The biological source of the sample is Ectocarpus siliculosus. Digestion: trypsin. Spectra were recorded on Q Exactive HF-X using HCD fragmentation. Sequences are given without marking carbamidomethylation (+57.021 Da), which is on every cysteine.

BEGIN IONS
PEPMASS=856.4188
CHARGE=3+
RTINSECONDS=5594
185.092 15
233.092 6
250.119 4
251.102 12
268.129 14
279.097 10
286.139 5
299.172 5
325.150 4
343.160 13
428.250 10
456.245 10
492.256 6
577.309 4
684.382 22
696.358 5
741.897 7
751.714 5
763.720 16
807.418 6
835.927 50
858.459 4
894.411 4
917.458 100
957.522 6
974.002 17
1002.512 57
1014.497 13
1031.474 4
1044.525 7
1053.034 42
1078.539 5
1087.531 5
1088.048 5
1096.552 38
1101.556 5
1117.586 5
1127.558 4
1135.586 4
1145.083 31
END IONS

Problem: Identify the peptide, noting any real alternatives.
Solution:
#1 YDPSTGIYGMDFFVVLNRPGYR	99%

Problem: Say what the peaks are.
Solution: 917.458 y15++ | 1002.512 y17++ | 835.927 y14++ | 1053.034 y18++ | 1096.552 y19++ | 1145.083 y20++ | 684.382 y11++ | 974.002 y16++ | 763.720 y20+++ | 185.092 PS internal | 268.129 PST-H2O internal | 343.160 PSTG internal | 251.102 a2+ | 456.245 PSTGI internal | 279.097 b2+ | 1044.525 y18-NH3++ | 741.897 y12++ | 807.418 y13++ | 492.256 y4+ | 957.522 y8-NH3+ | 286.139 PST internal | 1088.048 y19-NH3++ | 858.459 y7-NH3+